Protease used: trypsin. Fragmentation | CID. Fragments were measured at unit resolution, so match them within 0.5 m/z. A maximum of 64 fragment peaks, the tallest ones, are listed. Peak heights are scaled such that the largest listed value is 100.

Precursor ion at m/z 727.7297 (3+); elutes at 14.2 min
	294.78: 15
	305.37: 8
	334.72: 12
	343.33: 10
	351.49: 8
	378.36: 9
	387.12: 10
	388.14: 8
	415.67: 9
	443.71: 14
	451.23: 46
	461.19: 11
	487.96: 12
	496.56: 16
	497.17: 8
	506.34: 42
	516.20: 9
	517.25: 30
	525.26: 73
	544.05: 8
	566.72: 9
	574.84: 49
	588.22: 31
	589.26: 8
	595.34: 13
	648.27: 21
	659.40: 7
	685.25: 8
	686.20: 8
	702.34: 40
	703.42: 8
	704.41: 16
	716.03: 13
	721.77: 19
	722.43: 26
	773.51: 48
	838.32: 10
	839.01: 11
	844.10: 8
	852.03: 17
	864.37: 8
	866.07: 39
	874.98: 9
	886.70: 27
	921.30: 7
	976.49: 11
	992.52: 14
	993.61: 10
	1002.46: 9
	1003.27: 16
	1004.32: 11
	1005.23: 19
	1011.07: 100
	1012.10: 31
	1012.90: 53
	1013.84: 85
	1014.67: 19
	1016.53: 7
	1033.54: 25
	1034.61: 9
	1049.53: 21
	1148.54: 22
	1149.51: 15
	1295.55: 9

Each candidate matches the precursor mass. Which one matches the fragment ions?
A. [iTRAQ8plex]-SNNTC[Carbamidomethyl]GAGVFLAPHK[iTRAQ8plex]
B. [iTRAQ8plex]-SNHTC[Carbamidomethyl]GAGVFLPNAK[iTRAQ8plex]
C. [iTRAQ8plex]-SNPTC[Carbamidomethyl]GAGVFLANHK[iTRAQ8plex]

C ([iTRAQ8plex]-SNPTC[Carbamidomethyl]GAGVFLANHK[iTRAQ8plex]). Matched fragment ions of the b and y series: 11 for A, 8 for B and 24 for C.

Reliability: 99%
Interpreted peaks: 294.78 is y(2)++, 451.23 is y(1), 497.17 is b(7)++, 506.34 is b(2), 516.20 is b(8)-H2O++, 517.25 is y(6)++, 525.26 is b(8)++, 566.72 is y(7)++, 574.84 is b(9)++, 588.22 is y(2), 589.26 is y(2) isotope, 595.34 is y(8)++, 648.27 is b(10)++, 659.40 is y(10)++, 685.25 is y(3)-NH3, 686.20 is b(4)-H2O, 702.34 is y(3), 703.42 is y(3) isotope, 704.41 is b(4), 721.77 is precursor-H2O+++, 773.51 is y(4), 838.32 is y(13)++, 864.37 is b(5), 866.07 is b(14)++, 886.70 is y(5) or y(14)-H2O++, 921.30 is b(6), 992.52 is b(7), 993.61 is b(7) isotope, 1016.53 is y(6)-NH3, 1033.54 is y(6), 1034.61 is y(6) isotope, 1049.53 is b(8), 1148.54 is b(9), 1149.51 is b(9) isotope, 1295.55 is b(10)